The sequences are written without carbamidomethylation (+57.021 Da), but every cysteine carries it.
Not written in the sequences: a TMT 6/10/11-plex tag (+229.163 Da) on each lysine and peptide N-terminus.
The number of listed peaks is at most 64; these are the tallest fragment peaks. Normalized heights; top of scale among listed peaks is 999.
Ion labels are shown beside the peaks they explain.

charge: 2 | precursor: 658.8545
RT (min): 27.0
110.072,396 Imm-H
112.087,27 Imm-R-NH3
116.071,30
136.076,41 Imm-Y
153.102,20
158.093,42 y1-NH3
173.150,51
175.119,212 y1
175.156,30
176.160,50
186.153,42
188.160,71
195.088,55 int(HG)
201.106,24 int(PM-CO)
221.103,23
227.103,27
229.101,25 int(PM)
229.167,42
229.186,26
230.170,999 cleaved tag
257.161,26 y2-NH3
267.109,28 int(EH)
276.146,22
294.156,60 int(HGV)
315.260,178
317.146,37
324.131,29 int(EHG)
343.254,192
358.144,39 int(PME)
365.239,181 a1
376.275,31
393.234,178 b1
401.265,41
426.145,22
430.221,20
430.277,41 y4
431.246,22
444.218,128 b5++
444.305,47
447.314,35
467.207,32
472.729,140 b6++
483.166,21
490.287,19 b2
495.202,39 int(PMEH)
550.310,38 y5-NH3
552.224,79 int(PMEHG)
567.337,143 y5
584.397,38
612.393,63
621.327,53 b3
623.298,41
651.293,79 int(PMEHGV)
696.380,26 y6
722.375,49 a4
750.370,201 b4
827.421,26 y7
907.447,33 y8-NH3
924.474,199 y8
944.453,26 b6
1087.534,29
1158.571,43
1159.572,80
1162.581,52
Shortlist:
1. YPMEHGVVR, probability 99%
Modifications: only the fixed ones | Mass error: +2.6 ppm | Matched intensity: 72% | Bonds covered: 7 of 8 | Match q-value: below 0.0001 | Neutral mass: 1315.694 Da | Order not shown by the fragments: none

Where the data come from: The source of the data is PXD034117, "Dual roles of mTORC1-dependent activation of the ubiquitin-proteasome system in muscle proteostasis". The sample is from Mus musculus. Protease for the digest: trypsin. Instrument used: Q Exactive HF.